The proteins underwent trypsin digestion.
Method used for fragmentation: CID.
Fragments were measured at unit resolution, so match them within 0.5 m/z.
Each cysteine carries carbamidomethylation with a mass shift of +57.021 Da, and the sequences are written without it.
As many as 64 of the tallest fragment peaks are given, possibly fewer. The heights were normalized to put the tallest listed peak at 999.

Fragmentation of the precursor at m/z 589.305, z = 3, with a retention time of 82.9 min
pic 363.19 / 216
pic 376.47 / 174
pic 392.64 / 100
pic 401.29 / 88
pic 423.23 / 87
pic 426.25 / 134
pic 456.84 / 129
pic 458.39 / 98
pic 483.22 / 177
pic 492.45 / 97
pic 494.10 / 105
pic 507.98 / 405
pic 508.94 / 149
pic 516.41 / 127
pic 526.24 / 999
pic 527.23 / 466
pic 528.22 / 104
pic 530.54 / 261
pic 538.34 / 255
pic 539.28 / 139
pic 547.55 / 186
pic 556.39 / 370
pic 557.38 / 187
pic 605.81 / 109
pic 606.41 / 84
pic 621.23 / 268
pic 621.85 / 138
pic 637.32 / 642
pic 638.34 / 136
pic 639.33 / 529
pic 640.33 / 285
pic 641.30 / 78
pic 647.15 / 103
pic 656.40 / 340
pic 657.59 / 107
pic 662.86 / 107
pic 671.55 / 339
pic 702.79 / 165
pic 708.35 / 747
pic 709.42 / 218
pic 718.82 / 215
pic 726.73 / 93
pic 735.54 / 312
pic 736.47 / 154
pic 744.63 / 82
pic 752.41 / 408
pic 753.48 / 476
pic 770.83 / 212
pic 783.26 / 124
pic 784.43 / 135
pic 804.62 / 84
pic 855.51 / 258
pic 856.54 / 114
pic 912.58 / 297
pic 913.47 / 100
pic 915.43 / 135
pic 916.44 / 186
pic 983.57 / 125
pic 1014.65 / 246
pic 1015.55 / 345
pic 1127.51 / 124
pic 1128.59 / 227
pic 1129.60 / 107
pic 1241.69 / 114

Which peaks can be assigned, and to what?
363.19 y3 | 526.24 y4 | 639.33 y5 | 752.41 y6 | 744.63 y12²⁺ | 915.43 b7 | 458.39 b7²⁺ | 507.98 b8²⁺ | 1127.51 b9 | 426.25 b3 or y7²⁺ | 527.23 y4+i | 640.33 y5+i

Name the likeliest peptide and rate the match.
#1 MFFLFNDVLLYTSR, 99%

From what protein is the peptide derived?
FERM, ARHGEF and pleckstrin domain-containing protein 1 (Farp1, F8VPU2, Mus musculus), residues 781 to 794; the same sequence is also encoded elsewhere (other genes: 1).